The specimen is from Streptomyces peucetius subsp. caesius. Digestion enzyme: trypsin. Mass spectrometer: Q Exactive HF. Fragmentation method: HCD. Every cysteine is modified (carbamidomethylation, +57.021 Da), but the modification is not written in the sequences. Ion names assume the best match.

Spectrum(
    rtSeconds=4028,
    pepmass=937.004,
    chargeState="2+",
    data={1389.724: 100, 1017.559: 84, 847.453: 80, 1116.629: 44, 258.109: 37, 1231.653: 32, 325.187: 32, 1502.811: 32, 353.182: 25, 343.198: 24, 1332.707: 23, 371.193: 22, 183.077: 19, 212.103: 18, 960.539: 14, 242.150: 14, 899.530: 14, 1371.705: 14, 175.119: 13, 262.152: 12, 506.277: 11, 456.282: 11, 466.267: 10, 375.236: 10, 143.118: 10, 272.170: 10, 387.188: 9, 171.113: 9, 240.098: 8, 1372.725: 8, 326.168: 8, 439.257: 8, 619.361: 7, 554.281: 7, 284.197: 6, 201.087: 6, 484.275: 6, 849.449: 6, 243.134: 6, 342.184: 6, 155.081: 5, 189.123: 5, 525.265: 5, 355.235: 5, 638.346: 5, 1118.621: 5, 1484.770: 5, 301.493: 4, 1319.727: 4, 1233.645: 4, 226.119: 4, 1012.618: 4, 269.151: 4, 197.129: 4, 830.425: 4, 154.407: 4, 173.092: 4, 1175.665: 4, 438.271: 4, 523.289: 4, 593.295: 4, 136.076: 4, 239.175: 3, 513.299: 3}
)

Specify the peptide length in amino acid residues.
Residues: 18.

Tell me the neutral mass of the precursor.
From (m/z − 1.00728) × 2 we get 1871.993 Da.

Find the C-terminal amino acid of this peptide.
Arginine [R].

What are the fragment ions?
175.12,y1+
262.15,y2+
375.24,y3+
506.28,y4+
619.36,y5+
847.45,y7+
960.54,y8+
1017.56,y9+
1116.63,y10+
1231.65,y11+
1332.71,y12+
1389.72,y13+
1502.81,y14+
201.09,b2+
258.11,b3+
371.19,b4+
484.28,b5+
830.43,y7-NH3+
1371.71,y13-H2O+
183.08,b2-H2O+
240.10,b3-H2O+
353.18,b4-H2O+
466.27,b5-H2O+
523.29,b6-H2O+
173.09,a2+
343.20,a4+
456.28,a5+
143.12,internal-GL-CO
171.11,internal-GL
242.15,internal-AGL
284.20,internal-GLL
342.18,internal-LPM
355.24,internal-AGLL
387.19,internal-LGTD

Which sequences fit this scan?
EAGLLGTDVGLPMLMLSR, 0.99

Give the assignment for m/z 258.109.
m/z: 258.109 | Ion: b3+ | Description: the first 3 residues (EAG), charge 1+